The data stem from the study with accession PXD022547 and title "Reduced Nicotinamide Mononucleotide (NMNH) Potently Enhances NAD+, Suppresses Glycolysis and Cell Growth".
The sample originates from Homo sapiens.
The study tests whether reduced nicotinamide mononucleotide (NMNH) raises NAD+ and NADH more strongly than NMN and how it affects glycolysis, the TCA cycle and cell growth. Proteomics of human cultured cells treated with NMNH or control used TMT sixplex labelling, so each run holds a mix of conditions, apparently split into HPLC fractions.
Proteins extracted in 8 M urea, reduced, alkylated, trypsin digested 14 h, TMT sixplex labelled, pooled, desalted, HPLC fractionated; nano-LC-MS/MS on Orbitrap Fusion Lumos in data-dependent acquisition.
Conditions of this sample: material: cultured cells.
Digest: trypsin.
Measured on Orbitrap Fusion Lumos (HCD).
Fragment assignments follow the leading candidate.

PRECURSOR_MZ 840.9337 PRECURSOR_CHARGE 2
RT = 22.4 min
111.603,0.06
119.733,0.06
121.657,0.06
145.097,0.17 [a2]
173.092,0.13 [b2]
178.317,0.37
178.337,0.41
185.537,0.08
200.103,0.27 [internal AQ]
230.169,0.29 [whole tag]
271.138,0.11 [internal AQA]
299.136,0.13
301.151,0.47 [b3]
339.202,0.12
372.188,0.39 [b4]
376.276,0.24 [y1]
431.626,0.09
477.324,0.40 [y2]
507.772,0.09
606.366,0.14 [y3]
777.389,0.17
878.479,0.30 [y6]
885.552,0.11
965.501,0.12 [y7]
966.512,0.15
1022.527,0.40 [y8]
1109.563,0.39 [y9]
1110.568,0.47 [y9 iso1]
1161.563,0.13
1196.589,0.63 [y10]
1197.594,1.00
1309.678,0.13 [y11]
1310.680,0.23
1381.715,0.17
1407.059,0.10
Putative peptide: TAQALSSGSGSQETK(+229.16) (99%)
Mods: a TMT 6/10/11-plex tag on K15
Calculated mass: 1679.8529 Da
Mass error: -0.0 ppm
Backbone bonds with an ion: 11 of 14
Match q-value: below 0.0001
Taxon: Homo sapiens
Observed mass: 1679.853 Da
Stretches of unproven order: T1-A2, G10-Q12